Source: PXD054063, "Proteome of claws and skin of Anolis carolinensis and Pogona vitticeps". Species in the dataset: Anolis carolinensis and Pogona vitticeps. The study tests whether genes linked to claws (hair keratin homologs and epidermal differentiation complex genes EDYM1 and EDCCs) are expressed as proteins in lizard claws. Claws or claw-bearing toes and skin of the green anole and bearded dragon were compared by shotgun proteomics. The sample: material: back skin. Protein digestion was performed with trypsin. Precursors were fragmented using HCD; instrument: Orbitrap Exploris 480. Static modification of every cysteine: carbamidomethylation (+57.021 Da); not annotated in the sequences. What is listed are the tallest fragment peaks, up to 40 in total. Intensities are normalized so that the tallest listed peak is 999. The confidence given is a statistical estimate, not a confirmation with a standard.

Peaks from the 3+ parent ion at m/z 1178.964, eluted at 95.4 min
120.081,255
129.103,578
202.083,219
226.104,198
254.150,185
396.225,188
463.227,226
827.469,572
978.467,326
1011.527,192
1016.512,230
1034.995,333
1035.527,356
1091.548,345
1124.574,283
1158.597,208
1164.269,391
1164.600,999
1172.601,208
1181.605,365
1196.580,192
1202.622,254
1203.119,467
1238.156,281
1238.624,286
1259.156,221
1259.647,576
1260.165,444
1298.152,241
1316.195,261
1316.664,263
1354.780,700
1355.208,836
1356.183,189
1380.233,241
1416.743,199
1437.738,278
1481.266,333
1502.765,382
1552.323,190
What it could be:
1. WNTEDKVSHVSTGGGASLELLEGKVLPGVAALSNV - uncertain, 60%
2. something else - uncertain, 40%
Peak annotations: 827.469 -> y9, 1196.580 -> b10, 978.467 -> b19 2+, 1034.995 -> b20 2+, 1091.548 -> b21 2+, 1298.152 -> b25 2+, 1481.266 -> b29 2+, 1552.323 -> b31 2+